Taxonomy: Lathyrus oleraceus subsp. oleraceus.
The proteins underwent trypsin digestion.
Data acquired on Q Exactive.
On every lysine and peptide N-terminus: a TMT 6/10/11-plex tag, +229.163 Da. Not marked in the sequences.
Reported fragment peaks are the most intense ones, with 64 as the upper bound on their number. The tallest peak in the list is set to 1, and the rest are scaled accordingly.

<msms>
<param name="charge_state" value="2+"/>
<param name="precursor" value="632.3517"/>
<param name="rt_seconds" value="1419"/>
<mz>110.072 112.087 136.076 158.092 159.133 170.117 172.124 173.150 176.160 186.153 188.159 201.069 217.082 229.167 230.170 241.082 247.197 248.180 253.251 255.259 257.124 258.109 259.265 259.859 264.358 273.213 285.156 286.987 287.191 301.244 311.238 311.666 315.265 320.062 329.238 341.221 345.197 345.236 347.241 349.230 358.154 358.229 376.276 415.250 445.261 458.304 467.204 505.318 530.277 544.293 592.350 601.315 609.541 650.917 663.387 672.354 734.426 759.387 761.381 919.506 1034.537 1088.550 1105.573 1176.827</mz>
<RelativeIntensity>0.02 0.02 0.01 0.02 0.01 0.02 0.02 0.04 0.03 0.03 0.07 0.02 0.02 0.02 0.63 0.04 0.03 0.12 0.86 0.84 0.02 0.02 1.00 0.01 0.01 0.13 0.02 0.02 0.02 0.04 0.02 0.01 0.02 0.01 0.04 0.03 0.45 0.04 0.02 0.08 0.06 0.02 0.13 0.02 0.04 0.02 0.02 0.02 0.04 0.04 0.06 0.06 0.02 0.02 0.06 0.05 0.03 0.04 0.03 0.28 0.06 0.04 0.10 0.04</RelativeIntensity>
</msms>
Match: DGAGAASEK (0.99)
Modifications: only the fixed ones; Elemental formula: C47[13C]8H92N12[15N]2O19; Monoisotopic mass: 1262.6872 Da; Share of listed intensity explained: 31%; Precursor neutral mass: 1262.689 Da; Residues whose order the peaks leave open: G2-G4
Labelled peaks: 376.276 is y1+; 505.318 is y2+; 592.350 is y3+; 663.387 is y4+; 734.426 is y5+; 919.506 is y8+; 345.197 is b1+; 530.277 is b4+; 601.315 is b5+; 672.354 is b6+; 759.387 is b7+; 445.261 is a3+; 257.124 is int GAGA; 230.170 is cleaved tag